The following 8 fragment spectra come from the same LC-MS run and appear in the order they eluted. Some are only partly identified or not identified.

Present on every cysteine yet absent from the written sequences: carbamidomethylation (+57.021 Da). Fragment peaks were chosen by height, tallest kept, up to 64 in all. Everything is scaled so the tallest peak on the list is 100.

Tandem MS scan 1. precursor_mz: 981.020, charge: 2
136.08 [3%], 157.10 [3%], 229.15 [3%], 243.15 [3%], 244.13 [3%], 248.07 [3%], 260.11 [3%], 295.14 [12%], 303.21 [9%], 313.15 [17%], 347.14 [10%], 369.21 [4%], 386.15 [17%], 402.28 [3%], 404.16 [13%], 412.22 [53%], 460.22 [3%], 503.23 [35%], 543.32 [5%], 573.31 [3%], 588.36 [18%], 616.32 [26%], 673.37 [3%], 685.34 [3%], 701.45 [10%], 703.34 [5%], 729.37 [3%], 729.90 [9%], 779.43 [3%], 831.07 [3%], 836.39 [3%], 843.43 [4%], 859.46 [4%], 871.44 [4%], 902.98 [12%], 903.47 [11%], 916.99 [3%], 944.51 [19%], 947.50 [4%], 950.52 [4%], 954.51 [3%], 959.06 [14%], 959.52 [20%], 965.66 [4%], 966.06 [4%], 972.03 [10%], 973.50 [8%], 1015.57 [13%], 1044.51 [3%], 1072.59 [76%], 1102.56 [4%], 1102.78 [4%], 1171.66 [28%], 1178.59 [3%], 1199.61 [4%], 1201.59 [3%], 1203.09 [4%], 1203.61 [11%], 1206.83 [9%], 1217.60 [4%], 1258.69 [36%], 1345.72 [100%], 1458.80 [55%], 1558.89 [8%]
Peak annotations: 303.21 [y2 +RK] | 402.28 [y3 +V] | 588.36 [y4 +W] | 701.45 [y5 +I] | 1015.57 [y8 +ANE] | 1072.59 [y9 +G] | 1171.66 [y10 +V] | 1258.69 [y11 +S] | 1345.72 [y12 +S] | 673.37 [y12^2] | 1458.80 [y13 +I] | 729.90 [y13^2] | 779.43 [y14^2 +V] | 902.98 [y16^2 +SC] | 157.10 [b1 +[Carbamyl]-L] | 244.13 [b2 +S] | 404.16 [b3 +C] | 503.23 [b4 +V] | 616.32 [b5 +I] | 703.34 [b6 +S] | 386.15 [b3-H2O] | 685.34 [b6-H2O] | 871.44 [b8-H2O] | 248.07 [int(SC)] | 260.11 [int(CV)] | 347.14 [int(SCV)] | 460.22 [int(SCVI)]
Sequence: [Carbamyl]-LSCVISSVGANEIWVRK
Conf.: high, 99%

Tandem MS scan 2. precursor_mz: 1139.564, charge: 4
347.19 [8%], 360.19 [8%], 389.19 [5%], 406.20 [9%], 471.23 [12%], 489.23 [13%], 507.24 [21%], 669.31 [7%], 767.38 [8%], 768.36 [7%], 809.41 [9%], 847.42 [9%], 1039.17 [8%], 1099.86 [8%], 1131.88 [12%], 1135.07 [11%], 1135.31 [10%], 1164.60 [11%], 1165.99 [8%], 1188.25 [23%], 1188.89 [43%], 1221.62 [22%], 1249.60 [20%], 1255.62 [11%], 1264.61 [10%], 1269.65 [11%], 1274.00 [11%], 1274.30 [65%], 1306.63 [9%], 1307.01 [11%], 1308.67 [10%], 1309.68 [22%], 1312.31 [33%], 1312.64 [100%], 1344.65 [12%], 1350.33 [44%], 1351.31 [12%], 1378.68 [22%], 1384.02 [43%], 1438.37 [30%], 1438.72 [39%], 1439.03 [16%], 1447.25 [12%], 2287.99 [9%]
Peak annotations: 347.19 [y3 +AEK] | 809.41 [y6 +WYL] | 1308.67 [y11] | 847.42 [y14^2 +QQE] | 1188.25 [y30^3] | 1312.31 [y34^3] | 406.20 [b3 +ELY] | 507.24 [b4 +T] | 1255.62 [b22^2] | 489.23 [b4-H2O] | 1135.07 [p-NH3^4] | 1309.68 [y11 iso1] | 1312.64 [y34^3 iso1]
Sequence: ELYTLDGTVGIECPDYRGNRLSTHLQQEGSELLWYLAEK isolated at M+1
Conf.: low, 60%

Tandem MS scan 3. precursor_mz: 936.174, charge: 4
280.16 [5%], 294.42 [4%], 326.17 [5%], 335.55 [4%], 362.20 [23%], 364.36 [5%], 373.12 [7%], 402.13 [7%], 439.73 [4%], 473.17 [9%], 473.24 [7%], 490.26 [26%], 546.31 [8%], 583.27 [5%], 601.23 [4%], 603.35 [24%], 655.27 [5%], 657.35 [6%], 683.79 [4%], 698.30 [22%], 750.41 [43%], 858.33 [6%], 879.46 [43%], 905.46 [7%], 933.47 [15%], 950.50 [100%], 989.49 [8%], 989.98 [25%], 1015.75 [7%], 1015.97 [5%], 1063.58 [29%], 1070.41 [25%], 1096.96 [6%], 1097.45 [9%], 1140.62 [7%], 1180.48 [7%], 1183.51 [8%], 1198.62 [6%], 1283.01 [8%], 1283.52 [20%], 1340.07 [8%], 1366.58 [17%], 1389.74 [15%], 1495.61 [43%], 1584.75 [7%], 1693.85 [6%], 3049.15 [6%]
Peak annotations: 362.20 [y3 +SQK] | 490.26 [y4 +Q] | 603.35 [y5 +L] | 750.41 [y6 +F] | 879.46 [y7 +E] | 950.50 [y8 +A] | 1063.58 [y9 +I] | 1180.48 [b10] | 1366.58 [b11 +W] | 683.79 [b11^2] | 1495.61 [b12 +E] | 1096.96 [b18^2] | 1283.01 [b21^2 +CPD] | 473.24 [y4-NH3] | 933.47 [y8-NH3] | 326.17 [int(PDL)] | 373.12 [int(DCP)] | 583.27 [int(PEENL)] | 698.30 [int(PEENLD)] | 1283.52 [b21^2 iso1]
Sequence: WKGFSDEDNTWEPEENLDCPDLIAEFLQSQK isolated at M+1
Conf.: medium, 80%
Other candidates: WKGFSDEDNTWEPEEN[Deamidated]LDCPDLIAEFLQSQK - very low, 10%
Deamidation and a 13C precursor both add about 1 Da.

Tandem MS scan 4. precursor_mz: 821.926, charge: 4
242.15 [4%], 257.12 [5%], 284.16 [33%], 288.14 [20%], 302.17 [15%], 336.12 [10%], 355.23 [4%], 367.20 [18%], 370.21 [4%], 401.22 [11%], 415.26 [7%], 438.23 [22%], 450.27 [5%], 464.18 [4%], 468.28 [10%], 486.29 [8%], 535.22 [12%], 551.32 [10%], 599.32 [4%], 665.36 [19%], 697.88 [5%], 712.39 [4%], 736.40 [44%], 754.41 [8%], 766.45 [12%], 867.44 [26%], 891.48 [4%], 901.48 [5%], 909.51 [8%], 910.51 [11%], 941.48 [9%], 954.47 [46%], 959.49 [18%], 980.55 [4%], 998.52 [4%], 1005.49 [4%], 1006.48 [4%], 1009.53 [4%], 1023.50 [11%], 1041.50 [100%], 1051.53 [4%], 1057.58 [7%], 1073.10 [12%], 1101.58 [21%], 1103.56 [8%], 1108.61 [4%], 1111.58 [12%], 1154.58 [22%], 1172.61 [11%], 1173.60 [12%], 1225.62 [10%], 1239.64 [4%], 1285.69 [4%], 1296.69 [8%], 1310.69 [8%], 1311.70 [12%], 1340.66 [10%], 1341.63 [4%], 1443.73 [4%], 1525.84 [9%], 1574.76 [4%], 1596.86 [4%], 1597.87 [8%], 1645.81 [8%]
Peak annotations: 367.20 [y3 +GYK] | 438.23 [y4 +A] | 551.32 [y5 +I] | 665.36 [y6 +N] | 736.40 [y7 +A] | 867.44 [y8 +M] | 954.47 [y9 +S] | 1041.50 [y10 +S] | 1154.58 [y11 +L] | 1225.62 [y12 +A] | 1340.66 [y13 +D] | 302.17 [b3 +TTV] | 415.26 [b4 +L] | 486.29 [b5 +A] | 959.49 [b9] | 1311.70 [b12 +PRV] | 1525.84 [b14 +TI] | 1596.86 [b15 +A] | 891.48 [b17^2 +QG] | 1023.50 [y10-H2O] | 284.16 [b3-H2O] | 468.28 [b5-H2O] | 599.32 [b6-H2O] | 941.48 [b9-H2O] | 697.88 [b13-H2O^2] | 754.41 [b14-H2O^2] | 242.15 [int(IAG)] | 257.12 [int(AQG)] | 336.12 [int(GYD)] | 370.21 [int(IAQG)] | 464.18 [int(QGYD)] | 1597.87 [b15 iso1]
Sequence: TTVLAMDQVPRVTIAQGYDALSSMANIAGYK
Conf.: high, 99%

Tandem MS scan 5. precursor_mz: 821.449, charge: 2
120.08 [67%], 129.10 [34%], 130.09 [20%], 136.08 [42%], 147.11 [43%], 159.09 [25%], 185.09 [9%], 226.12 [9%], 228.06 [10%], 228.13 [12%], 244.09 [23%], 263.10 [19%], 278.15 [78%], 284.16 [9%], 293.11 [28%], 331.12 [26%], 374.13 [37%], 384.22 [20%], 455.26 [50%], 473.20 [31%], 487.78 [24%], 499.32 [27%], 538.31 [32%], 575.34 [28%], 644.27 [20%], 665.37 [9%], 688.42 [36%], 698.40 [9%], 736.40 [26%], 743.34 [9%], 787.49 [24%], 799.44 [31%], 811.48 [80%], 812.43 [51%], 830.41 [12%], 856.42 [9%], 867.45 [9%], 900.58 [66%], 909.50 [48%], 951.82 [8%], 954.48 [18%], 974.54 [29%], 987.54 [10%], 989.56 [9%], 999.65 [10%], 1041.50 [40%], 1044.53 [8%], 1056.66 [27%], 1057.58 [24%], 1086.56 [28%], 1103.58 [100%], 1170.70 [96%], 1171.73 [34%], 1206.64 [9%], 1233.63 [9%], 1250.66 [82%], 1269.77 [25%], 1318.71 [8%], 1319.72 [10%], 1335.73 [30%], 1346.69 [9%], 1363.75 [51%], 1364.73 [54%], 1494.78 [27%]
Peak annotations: 147.11 [y1 +K] | 575.34 [y5] | 688.42 [y6 +L] | 787.49 [y7 +V] | 900.58 [y8 +L] | 999.65 [y9 +V] | 1056.66 [y10 +G] | 1170.70 [y11 +N] | 1269.77 [y12 +V] | 954.48 [b9] | 129.10 [y1-H2O] | 130.09 [y1-NH3] | 1250.66 [b12-NH3] | 1363.75 [b13-NH3] | 384.22 [int(NGVL)]
Sequence: [Acetyl]-SDQVNGVLVLSLLDK
Conf.: fairly high, 90%

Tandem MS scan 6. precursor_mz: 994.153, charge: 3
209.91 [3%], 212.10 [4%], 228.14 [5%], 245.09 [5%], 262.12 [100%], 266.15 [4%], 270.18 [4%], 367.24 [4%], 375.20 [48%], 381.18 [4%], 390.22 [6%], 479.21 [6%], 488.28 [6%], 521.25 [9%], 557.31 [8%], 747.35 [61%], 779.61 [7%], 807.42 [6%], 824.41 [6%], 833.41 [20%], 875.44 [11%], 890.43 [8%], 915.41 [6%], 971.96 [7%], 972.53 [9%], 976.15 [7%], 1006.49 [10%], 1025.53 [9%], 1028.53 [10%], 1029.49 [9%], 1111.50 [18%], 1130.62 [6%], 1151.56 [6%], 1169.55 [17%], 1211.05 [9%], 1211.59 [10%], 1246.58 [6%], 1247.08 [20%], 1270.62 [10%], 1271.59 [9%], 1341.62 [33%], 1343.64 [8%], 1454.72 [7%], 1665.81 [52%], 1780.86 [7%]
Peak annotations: 390.22 [y3 +WGK] | 521.25 [y4 +M] | 747.35 [y6 +PE] | 875.44 [y7 +K] | 1006.49 [y8 +M] | 1169.55 [y9 +Y] | 1341.62 [y11 +AT] | 1454.72 [y12 +L] | 1665.81 [y14 +PN] | 833.41 [y14^2] | 890.43 [y15^2 +N] | 971.96 [y16^2 +Y] | 1029.49 [y17^2 +D] | 1211.05 [y20^2 +SLY] | 1246.58 [y21^2 +A] | 262.12 [b2 +FN] | 375.20 [b3 +I] | 488.28 [b4 +I] | 1151.56 [y9-H2O] | 824.41 [y14-H2O^2] | 245.09 [b2-NH3] | 212.10 [int(NP)] | 228.14 [int(NI)] | 479.21 [int(SLYD)] | 1247.08 [y21^2 iso1]
Sequence: FNIIASLYDYNPNLATYMKPEMWGK isolated at M+1
Conf.: medium, 65%
Other candidates: FNIIASLYDYN[Deamidated]PNLATYMKPEMWGK - very low, 25%
Deamidation and a 13C precursor both add about 1 Da.

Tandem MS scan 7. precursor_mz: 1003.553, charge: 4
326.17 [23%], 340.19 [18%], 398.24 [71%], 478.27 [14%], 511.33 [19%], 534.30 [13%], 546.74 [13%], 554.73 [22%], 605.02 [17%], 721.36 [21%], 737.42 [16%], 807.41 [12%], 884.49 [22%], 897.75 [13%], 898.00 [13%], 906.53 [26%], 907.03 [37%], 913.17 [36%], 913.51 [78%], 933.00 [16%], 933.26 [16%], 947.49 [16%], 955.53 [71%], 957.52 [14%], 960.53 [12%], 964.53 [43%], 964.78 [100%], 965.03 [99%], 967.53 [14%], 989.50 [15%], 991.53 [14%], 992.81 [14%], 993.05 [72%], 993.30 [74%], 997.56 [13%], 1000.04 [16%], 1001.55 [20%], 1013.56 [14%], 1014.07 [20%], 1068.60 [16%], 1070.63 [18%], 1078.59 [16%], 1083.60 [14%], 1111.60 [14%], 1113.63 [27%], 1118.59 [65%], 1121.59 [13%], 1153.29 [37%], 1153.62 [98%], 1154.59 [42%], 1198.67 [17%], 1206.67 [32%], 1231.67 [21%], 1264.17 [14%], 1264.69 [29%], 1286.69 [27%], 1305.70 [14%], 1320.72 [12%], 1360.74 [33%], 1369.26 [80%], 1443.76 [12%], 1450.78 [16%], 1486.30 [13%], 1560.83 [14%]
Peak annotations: 906.53 [y14^2] | 1013.56 [y16^2 +VD] | 1113.63 [y18^2 +SI] | 1206.67 [y19^2 +W] | 1264.17 [y20^2 +D] | 1320.72 [y21^2 +L] | 1369.26 [y22^2 +P] | 913.17 [y22^3] | 1450.78 [y23^2 +Y] | 967.53 [y23^3] | 1486.30 [y24^2 +A] | 1153.29 [y28^3] | 964.53 [y32^4] | 1111.60 [b10] | 898.00 [y14-NH3^2] | 955.53 [y15-NH3^2] | 1360.74 [y22-NH3^2] | 326.17 [int(PLD)] | 340.19 [int(PEL)] | 398.24 [int(PTAK)] | 721.36 [int(PELFAY)] | 907.03 [y14^2 iso1] | 913.51 [y22^3 iso1] | 964.78 [y32^4 iso1] | 965.03 [y32^4 iso2] | 1014.07 [y16^2 iso1] | 1153.62 [y28^3 iso1]
Sequence: [Carbamyl]-IPTAKPELFAYPLDWSIVDSILMERRIRPWINK
Conf.: fairly high, 90%

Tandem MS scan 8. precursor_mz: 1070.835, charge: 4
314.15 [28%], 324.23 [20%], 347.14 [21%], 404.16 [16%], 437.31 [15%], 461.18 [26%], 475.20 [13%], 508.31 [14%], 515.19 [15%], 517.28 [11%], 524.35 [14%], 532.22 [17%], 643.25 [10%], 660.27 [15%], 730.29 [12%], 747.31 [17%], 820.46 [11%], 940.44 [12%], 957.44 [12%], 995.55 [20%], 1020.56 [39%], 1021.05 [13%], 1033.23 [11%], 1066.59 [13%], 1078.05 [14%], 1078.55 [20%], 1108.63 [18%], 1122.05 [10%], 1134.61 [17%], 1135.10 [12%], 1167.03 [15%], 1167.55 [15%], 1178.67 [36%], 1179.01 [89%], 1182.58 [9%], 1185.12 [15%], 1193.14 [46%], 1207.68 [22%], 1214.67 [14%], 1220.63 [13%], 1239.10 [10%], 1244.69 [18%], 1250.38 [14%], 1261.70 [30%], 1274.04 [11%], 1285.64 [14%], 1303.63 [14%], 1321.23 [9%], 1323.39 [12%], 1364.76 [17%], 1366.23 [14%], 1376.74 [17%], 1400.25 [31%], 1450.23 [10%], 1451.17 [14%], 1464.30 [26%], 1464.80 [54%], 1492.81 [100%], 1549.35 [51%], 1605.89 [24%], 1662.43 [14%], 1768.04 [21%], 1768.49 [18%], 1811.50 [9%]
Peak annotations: 517.28 [y4] | 820.46 [y6 +FR] | 1020.56 [y8 +SL] | 1261.70 [y10 +QL] | 1376.74 [y11 +D] | 1321.23 [y23^2] | 1364.76 [y24^2 +S] | 1400.25 [y25^2 +A] | 1464.30 [y27^2 +GA] | 1492.81 [y28^2 +G] | 995.55 [y28^3] | 1549.35 [y29^2 +L] | 1033.23 [y29^3] | 1605.89 [y30^2 +L] | 1662.43 [y31^2 +L] | 1108.63 [y31^3] | 1178.67 [y33^3 +PI] | 1207.68 [y34^3 +S] | 1250.38 [y35^3 +Q] | 1274.04 [y36^3 +A] | 314.15 [b3 +NAQ] | 461.18 [b4 +M[Oxidation]] | 532.22 [b5 +A] | 660.27 [b6 +Q] | 747.31 [b7 +S] | 957.44 [b9 +PI] | 1244.69 [y10-NH3] | 515.19 [b5-NH3] | 643.25 [b6-NH3] | 730.29 [b7-NH3] | 940.44 [b9-NH3] | 1066.59 [p-NH3^4] | 324.23 [int(PIL)] | 347.14 [int(AQM[Oxidation])] | 437.31 [int(PILL)] | 475.20 [int(QM[Oxidation]AQ)] | 1179.01 [y33^3 iso1] | 1464.80 [y27^2 iso1]
Sequence: NAQM[Oxidation]AQSPILLLGGAASTLLQNRGALQAVDQLSLFRPLCK
Conf.: fairly high, 90%

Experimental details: The sample is from Homo sapiens. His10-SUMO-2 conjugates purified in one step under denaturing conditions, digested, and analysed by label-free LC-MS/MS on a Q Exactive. For digestion, trypsin was used. The peptide ions were fragmented by HCD.